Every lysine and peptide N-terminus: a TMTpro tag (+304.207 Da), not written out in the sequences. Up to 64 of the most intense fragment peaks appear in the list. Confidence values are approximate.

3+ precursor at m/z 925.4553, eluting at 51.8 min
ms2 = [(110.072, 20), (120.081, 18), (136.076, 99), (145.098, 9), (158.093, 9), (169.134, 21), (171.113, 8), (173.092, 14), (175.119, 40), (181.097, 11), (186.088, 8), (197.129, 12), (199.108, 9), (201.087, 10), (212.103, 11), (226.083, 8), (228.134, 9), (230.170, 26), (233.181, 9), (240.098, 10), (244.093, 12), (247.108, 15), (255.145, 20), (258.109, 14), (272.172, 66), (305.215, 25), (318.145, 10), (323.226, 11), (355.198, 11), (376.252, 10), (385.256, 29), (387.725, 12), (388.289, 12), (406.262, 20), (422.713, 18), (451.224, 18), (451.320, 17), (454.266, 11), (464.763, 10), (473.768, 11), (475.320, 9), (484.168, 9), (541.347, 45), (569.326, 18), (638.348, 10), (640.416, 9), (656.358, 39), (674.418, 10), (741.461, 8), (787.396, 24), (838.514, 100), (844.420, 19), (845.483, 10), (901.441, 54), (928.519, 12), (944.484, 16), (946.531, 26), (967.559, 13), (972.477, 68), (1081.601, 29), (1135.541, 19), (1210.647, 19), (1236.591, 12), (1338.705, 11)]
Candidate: TYSMGGAYTAEQENEPTVGVIPR
Confidence: high
Next best: none found
Mods: only the fixed ones
Chemical formula: C114[13C]7H189N29[15N]2O41S
Theoretical neutral mass: 2773.3553 Da
Protein match: Chromosome-associated kinesin KIF4A (KIF4A, O95239)
Measured neutral mass: 2773.344 Da
Residues the ladder does not order: A10-E11, G19-V20
Peak labels: 838.514: y8 | 136.076: Y immonium | 972.477: b7 | 272.172: y2 | 901.441: b6 | 541.347: y5 | 175.119: y1 | 656.358: b3 | 1081.601: y10 | 385.256: y3 | 305.215: tag ion | 787.396: b4 | 406.262: b1 | 255.145: y2-NH3 | 844.420: b5 | 1210.647: y11 | 1135.541: b8 | 569.326: b2 | 944.484: a7 | 173.092: int(TA) | 258.109: int(EQ) | 967.559: y9 | 1236.591: b9 | 244.093: int(EN) | 454.266: int(PTVGV) | 181.097: int(PT-H2O) | 1338.705: y12 | 355.198: int(PTVG) | 240.098: int(EQ-H2O) | 638.348: b3-H2O | 201.087: int(AE) | 199.108: int(PT) | 640.416: y6 | 158.093: y1-NH3 | 145.098: int(TA-CO) | 741.461: y7 | 171.113: int(PT-CO) | 186.088: int(GGA) | 226.083: int(EN-H2O)

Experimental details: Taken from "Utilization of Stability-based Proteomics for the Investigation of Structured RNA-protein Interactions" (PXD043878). The biological source of the sample is Homo sapiens. Recorded for this sample: strain: LNCaP; material: nuclear lysate. For digestion, trypsin was used. Acquisition: HCD on Orbitrap Exploris 480.